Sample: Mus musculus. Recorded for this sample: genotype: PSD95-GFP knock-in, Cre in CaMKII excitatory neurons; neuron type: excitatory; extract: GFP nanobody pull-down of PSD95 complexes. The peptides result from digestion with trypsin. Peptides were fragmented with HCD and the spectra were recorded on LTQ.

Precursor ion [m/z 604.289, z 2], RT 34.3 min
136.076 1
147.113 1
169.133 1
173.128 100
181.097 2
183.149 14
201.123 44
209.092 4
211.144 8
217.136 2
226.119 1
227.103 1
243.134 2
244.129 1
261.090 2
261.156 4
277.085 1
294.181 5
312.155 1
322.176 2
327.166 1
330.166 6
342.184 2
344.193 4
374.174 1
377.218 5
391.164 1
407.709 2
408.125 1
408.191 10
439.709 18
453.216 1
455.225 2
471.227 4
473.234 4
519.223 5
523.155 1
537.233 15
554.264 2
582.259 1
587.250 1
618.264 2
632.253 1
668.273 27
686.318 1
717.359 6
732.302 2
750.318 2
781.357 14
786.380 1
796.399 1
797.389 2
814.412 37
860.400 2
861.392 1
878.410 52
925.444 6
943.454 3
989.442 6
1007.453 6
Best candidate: SLEPLMEM(ox)NK (0.99)
PTMs: oxidation on M8; Molecular formula: C50H86N12O18S2; Calculated mass: 1206.5624 Da; Intensity explained: 90%; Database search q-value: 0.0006; Measured neutral mass: 1206.563 Da
Interpreted peaks: 147.113 (y1) | 261.156 (y2) | 408.191 (y3) | 537.233 (y4) | 668.273 (y5) | 781.357 (y6) | 878.410 (y7) | 439.709 (y7 2+) | 1007.453 (y8) | 201.123 (b2) | 330.166 (b3) | 244.129 (y2-NH3) | 344.193 (y3-CH4SO) | 391.164 (y3-NH3) | 473.234 (y4-CH4SO) | 519.223 (y4-H2O) | 717.359 (y6-CH4SO) | 814.412 (y7-CH4SO) | 860.400 (y7-H2O) | 407.709 (y7-CH4SO 2+) | 943.454 (y8-CH4SO) | 989.442 (y8-H2O) | 312.155 (b3-H2O) | 173.128 (a2) | 183.149 (int(PL-CO)) | 209.092 (int(EP-H2O)) | 211.144 (int(PL)) | 227.103 (int(EP)) | 243.134 (int(LE)) | 261.090 (int(ME)) | 277.085 (int(EM(ox))) | 342.184 (int(PLM)) | 374.174 (int(LME)) | 408.125 (int(MEM(ox))) | 471.227 (int(EPLM)) | 618.264 (int(PLMEM(ox))) | 732.302 (int(PLMEM(ox)N))